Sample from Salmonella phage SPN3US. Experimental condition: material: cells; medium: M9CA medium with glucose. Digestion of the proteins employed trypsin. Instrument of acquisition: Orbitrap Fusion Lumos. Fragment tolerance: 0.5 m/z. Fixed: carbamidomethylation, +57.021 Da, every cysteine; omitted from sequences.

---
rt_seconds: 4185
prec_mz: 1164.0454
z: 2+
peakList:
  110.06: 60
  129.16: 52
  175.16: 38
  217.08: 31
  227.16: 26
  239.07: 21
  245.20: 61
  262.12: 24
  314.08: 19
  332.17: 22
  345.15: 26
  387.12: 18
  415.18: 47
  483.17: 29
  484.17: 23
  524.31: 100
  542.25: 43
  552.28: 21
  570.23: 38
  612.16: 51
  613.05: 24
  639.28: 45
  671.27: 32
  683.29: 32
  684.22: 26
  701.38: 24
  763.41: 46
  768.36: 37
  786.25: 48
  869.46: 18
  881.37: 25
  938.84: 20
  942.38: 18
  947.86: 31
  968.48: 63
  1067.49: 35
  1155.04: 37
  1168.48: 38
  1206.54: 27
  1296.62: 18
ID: [+26.0157]-FASTHTDSSAQTVSLEDYVSR (confidence 90%)
Theoretical neutral mass: 2326.0713 Da
Precursor mass error: +2.1 ppm
Bonds covered: 16 of 20
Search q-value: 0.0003
Measured neutral mass: 2326.076 Da
Residues the ladder does not order: F1-A2, S8-A10, Y18-V19
Peak annotations: 110.06: imm. H, 175.16: y1, 217.08: a2, 227.16: b2-H2O, 245.20: b2, 262.12: y2, 314.08: b3-H2O, 332.17: b3, 415.18: b4-H2O, 524.31: y4, 542.25: a5, 552.28: b5-H2O, 570.23: b5, 639.28: y5, 671.27: b6, 768.36: y6, 786.25: b7, 881.37: y7, 938.84: y17-H2O^2+, 942.38: b9-H2O, 947.86: y17^2+, 968.48: y8, 1067.49: y9, 1155.04: p-H2O^2+, 1168.48: y10, 1296.62: y11